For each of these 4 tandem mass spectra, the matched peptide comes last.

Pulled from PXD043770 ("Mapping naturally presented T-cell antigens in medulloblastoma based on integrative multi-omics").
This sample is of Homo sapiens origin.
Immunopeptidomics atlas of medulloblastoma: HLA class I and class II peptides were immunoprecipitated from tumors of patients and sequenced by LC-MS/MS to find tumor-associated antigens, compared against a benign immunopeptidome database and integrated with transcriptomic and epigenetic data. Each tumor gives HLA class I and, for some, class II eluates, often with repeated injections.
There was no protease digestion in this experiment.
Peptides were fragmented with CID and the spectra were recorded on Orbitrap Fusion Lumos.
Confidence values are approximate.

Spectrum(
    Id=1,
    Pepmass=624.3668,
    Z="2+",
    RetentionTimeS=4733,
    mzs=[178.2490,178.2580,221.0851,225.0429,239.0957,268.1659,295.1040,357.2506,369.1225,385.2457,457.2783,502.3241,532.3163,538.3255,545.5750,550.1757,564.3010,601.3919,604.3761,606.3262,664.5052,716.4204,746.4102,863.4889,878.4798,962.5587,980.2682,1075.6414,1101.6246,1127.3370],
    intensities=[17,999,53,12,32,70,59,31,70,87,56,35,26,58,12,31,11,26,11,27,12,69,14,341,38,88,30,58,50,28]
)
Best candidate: ATLVFDVELLK (very strong)
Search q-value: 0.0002; Order not fixed by the main ion series: A1-T2, E8-L10
Assignments: 268.1659 b3-H2O | 357.2506 a4 | 385.2457 b4 | 502.3241 y4 | 532.3163 b5 | 538.3255 y9++ | 601.3919 y5 | 716.4204 y6 | 746.4102 b7 | 863.4889 y7 | 962.5587 y8 | 1075.6414 y9 | 1101.6246 b10

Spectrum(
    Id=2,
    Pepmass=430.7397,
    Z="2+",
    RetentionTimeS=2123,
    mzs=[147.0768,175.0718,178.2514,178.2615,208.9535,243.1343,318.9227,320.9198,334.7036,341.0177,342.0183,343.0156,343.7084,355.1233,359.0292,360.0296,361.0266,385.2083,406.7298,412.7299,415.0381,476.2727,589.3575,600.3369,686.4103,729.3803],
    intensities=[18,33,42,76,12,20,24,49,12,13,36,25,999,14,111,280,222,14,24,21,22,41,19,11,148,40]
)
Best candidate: SSPLSKEL (strong)
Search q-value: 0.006; Order not fixed by the main ion series: S5-K6
Assignments: 147.0768 a2 | 175.0718 b2 | 243.1343 y2-H2O | 334.7036 y6-H2O++ | 343.7084 y6++ | 385.2083 b4 | 476.2727 y4 | 589.3575 y5 | 600.3369 b6 | 686.4103 y6 | 729.3803 b7

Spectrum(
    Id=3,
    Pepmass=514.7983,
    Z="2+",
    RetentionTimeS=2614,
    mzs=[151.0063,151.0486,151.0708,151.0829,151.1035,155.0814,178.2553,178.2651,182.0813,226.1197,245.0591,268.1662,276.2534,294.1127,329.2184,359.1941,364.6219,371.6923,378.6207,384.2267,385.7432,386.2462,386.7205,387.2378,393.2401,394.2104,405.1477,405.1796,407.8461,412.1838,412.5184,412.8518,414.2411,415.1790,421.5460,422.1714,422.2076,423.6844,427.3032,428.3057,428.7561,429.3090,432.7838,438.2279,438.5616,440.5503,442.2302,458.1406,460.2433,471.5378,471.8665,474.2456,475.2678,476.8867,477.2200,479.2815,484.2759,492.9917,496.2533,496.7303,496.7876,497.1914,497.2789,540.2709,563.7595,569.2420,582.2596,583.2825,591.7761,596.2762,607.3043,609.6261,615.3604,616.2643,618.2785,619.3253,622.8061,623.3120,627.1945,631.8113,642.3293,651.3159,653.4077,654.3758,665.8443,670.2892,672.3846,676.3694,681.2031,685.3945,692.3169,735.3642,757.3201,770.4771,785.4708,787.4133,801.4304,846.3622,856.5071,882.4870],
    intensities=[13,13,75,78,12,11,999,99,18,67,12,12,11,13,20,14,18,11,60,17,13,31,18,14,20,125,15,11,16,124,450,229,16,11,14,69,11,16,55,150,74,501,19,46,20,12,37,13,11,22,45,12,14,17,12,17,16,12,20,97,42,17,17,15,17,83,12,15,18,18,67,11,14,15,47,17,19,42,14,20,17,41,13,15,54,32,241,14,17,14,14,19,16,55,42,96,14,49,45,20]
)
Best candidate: ATALGFLAHK (strong)
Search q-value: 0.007; Protein: Amine oxidase [flavin-containing] B (MAOB, P27338); Order not fixed by the main ion series: F6-H9
Assignments: 155.0814 b2-H2O | 226.1197 b3-H2O | 393.2401 y7++ | 414.2411 b5 | 428.7561 y8++ | 479.2815 y9++ | 615.3604 y5 | 672.3846 y6 | 785.4708 y7 | 856.5071 y8 | 882.4870 b9

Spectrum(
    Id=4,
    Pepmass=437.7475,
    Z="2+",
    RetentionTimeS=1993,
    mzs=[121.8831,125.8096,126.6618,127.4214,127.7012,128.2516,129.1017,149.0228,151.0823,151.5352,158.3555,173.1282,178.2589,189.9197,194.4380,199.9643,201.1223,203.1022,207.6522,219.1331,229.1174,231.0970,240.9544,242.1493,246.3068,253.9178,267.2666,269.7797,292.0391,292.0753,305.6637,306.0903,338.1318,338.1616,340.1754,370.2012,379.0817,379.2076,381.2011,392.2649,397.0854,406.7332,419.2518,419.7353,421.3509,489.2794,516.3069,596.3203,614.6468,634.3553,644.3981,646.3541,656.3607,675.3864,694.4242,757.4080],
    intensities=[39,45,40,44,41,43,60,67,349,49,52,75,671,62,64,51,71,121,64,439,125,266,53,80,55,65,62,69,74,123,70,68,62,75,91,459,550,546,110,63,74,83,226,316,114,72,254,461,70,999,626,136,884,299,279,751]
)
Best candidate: TEKPTVTV (strong)
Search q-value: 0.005; Protein: Eukaryotic translation initiation factor 4 gamma 1 (EIF4G1, Q04637); Order not fixed by the main ion series: T1-E2, T5-V6
Assignments: 201.1223 y2-H2O | 203.1022 a2 | 219.1331 y2 | 231.0970 b2 | 370.2012 b7-H2O++ | 379.2076 b7++ | 419.2518 y4 | 516.3069 y5 | 644.3981 y6 | 656.3607 b6 | 757.4080 b7